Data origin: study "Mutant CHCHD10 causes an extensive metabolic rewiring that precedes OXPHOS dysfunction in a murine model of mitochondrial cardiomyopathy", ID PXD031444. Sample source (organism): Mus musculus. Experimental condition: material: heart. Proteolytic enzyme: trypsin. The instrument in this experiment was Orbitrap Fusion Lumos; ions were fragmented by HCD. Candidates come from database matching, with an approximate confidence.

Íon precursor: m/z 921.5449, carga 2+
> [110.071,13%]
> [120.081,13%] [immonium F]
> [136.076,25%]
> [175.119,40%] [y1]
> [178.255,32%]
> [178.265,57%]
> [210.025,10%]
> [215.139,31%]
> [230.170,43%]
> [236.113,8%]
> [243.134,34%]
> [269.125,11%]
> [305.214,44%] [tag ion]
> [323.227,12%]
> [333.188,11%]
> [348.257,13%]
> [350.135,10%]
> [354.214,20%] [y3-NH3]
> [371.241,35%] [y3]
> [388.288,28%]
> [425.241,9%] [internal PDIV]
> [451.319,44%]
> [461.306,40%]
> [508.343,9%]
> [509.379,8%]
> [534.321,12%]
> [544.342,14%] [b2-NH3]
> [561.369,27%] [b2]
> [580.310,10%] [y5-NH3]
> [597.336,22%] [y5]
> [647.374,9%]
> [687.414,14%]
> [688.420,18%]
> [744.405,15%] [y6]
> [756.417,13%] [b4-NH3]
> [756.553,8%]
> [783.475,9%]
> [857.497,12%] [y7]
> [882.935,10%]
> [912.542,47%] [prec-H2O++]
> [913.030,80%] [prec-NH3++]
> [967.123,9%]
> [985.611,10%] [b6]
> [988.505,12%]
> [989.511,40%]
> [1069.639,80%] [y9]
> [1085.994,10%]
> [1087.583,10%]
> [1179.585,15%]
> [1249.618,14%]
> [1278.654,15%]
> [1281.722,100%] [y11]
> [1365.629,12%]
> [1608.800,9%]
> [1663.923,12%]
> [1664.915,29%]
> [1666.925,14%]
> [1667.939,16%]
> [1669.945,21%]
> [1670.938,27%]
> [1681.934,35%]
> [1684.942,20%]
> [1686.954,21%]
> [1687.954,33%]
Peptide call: QK(+304.21)PDIVLFPEPVR (confidence 99%)
Modified residues: a TMTpro tag on K2
Calculated monoisotopic mass: 1841.0736 Da
Mass error: +0.9 ppm
Explained intensity: 40%
Bonds covered: 7 of 12
Protein: Titin (Ttn, A2ASS6)
Observed mass: 1841.075 Da
Residues whose order the peaks leave open: Q1-K2, P3-D4, I5-V6, P9-E10, P11-V12